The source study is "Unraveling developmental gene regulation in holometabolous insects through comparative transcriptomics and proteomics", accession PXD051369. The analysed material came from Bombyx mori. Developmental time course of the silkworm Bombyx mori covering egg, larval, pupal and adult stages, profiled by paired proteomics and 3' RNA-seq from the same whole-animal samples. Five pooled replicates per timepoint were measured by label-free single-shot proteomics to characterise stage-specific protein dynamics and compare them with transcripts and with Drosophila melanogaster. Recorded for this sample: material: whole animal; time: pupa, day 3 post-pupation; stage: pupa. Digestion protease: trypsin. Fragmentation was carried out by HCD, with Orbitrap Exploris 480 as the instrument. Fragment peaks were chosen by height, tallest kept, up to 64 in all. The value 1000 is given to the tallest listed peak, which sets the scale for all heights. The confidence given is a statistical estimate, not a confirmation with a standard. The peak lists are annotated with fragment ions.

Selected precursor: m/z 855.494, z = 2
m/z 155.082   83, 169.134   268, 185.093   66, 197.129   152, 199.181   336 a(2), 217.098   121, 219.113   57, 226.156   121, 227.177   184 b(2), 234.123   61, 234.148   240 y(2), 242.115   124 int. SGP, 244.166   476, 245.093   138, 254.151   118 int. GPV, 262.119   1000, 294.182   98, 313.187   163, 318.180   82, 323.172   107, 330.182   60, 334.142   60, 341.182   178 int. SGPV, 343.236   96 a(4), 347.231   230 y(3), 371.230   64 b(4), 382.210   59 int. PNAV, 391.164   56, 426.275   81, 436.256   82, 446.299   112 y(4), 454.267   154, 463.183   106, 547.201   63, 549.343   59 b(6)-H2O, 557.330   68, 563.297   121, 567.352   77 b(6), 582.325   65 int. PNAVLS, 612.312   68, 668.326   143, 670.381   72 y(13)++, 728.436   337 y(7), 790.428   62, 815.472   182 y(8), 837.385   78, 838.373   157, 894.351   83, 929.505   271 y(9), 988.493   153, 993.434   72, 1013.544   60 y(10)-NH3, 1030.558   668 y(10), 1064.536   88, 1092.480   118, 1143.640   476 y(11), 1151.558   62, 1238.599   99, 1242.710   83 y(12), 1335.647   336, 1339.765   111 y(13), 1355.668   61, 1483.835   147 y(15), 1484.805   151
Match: ILSGPVLTNSPNAVLSK (99%)
Modifications: none; Formula: C76H132N20O24; Calculated monoisotopic mass: 1708.9723 Da; Explained intensity: 44%; Bonds covered: 11 of 16; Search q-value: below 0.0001; Neutral mass: 1708.973 Da